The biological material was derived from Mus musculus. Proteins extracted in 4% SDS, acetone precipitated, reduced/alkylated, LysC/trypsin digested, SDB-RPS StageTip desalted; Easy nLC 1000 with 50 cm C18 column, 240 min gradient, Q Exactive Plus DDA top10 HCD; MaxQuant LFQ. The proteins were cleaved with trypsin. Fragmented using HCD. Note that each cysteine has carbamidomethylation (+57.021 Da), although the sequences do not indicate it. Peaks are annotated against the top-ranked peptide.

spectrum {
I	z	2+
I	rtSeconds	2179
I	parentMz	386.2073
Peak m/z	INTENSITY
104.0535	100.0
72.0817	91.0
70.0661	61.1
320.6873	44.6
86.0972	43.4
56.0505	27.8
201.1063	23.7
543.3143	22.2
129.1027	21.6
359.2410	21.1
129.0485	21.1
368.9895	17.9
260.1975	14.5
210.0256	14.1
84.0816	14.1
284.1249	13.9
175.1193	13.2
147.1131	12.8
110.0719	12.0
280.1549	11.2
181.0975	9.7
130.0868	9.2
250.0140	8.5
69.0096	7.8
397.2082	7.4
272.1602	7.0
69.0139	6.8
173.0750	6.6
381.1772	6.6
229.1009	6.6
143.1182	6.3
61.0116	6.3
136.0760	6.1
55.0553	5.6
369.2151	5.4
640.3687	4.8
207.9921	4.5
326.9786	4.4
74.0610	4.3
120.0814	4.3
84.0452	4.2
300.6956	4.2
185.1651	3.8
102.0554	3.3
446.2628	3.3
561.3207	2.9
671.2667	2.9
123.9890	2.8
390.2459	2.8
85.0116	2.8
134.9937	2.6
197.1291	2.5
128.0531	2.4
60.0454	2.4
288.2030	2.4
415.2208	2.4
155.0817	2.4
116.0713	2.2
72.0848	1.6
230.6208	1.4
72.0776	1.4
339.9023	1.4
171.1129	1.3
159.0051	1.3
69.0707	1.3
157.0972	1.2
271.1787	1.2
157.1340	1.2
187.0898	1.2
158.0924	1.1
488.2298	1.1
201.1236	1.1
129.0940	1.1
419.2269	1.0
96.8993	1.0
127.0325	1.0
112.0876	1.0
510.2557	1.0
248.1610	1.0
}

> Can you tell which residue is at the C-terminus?
The residue is lysine (K).

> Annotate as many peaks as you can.
147.1131  y1 +K
260.1975  y2 +I
446.2628  y4 +GE
543.3143  y5 +P
272.1602  y5^2+
640.3687  y6 +P
320.6873  y6^2+
229.1009  b2 +MP
129.1027  y1-18
130.0868  y1-17
201.1063  a2
155.0817  internal PG
284.1249  internal PGE
381.1772  internal PPGE
397.2082  internal PGEI
70.0661  Imm-P
84.0452  Imm-E-18
84.0816  Imm-K-17
86.0972  Imm-L/I
102.0554  Imm-E
104.0535  Imm-M

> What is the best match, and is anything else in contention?
1. MPPGEIK (0.95)

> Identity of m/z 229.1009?
The annotation at m/z 229.1009 is b2, which stands for the first 2 residues (MP), charge 1+.

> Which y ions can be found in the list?
y1, y2, y4, y5 and y6.